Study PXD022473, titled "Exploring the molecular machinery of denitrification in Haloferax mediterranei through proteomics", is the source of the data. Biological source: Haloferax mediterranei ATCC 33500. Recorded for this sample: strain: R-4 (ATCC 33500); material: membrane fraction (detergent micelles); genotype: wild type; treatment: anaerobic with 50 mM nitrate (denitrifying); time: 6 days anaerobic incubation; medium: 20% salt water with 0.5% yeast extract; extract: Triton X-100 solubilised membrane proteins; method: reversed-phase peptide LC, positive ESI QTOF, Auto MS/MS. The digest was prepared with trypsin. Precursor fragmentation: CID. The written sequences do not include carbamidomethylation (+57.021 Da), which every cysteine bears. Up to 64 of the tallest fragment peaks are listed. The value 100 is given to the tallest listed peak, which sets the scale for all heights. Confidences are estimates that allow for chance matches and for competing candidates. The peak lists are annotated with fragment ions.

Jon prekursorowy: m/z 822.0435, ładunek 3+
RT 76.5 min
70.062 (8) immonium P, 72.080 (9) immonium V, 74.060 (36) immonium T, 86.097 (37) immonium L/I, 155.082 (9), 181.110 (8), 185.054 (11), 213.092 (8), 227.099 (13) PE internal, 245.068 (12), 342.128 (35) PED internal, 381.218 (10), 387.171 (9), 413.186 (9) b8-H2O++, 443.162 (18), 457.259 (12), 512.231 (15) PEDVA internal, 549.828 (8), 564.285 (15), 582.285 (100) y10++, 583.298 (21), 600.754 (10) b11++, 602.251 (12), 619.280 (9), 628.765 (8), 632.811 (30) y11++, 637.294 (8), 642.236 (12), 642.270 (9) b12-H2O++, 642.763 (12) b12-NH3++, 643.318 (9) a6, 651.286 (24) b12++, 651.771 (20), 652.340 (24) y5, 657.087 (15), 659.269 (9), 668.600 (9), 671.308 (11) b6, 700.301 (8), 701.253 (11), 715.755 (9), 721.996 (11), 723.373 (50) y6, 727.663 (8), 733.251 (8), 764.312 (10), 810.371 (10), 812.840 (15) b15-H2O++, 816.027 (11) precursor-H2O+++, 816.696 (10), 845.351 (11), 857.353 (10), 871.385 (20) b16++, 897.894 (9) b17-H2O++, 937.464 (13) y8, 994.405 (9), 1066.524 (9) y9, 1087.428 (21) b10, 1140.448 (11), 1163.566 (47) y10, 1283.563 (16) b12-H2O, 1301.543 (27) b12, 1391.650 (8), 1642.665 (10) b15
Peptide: EGVTFHN[Deamidated]GDELTPEDVAYSINR
Match probability: 80%